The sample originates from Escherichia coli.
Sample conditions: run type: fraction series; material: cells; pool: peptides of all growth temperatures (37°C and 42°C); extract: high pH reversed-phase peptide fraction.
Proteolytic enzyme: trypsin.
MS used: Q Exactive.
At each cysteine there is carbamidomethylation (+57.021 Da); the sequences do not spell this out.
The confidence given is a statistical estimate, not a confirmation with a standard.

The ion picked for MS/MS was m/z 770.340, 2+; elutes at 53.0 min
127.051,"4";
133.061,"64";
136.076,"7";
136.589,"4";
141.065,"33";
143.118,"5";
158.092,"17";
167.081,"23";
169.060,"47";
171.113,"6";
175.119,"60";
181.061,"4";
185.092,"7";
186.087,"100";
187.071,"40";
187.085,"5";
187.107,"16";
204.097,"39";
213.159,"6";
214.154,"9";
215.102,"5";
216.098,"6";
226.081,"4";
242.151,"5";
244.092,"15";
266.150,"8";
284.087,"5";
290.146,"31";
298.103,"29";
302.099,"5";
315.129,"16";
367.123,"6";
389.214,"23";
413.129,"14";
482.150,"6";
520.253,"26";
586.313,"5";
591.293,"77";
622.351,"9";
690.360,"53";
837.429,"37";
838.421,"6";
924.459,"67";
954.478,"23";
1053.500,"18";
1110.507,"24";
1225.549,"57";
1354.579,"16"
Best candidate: ANEN[Deamidated]GESFVAMVDR
Match confidence: very low, 25%
Fragment annotation: int VA-CO (143.118) | a(2) (158.092) | b(2)-NH3 (169.060) | int VA (171.113) | y(1) (175.119) | b(2) (186.087) | int GE (187.071) | int VD-CO (187.107) | int VD (215.102) | int NE-CO (216.098) | int NE-H2O (226.081) | int NE (244.092) | int EN[Deamidated]G-H2O (284.087) | y(2) (290.146) | b(3)-NH3 (298.103) | int EN[Deamidated]G (302.099) | b(3) (315.129) | y(3) (389.214) | b(4)-NH3 (413.129) | y(4) (520.253) | y(5) (591.293) | y(6) (690.360) | y(7) (837.429) | y(8) (924.459) | y(9) (1053.500) | y(11) (1225.549)